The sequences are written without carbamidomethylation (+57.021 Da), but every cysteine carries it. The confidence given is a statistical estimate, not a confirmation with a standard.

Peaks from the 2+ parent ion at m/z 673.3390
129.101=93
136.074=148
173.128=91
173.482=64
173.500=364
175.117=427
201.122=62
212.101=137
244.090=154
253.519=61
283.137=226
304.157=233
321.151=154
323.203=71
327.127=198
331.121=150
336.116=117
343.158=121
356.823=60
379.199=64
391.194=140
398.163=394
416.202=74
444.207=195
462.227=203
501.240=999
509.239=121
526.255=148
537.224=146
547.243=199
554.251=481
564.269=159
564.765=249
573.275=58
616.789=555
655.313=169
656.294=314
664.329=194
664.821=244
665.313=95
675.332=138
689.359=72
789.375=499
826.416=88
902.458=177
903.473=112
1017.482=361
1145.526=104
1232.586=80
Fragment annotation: 175.117 = y1; 304.157 = y2; 547.243 = y4; 675.332 = y5; 789.375 = y6; 902.458 = y7; 1017.482 = y8; 509.239 = y8++; 1145.526 = y9; 573.275 = y9++; 1232.586 = y10; 616.789 = y10++; 201.122 = b2; 444.207 = b4; 564.269 = y9-H2O++; 564.765 = y9-NH3++; 173.128 = a2; 664.329 = p-H2O++; 664.821 = p-NH3++; 244.090 = internal-QD; 331.121 = internal-SQD; 343.158 = internal-DIN
Match: LSQDINKNEER (99%)
PTMs: none
Error: +0.1 ppm
Cleavages seen: 9 of 10
Measured neutral mass: 1344.663 Da

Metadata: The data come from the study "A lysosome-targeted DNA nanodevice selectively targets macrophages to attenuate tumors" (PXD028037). Sample source (organism): Mus musculus. The peptides come from proteins digested with trypsin. Fragment spectra were generated by HCD and measured on Orbitrap Fusion Lumos.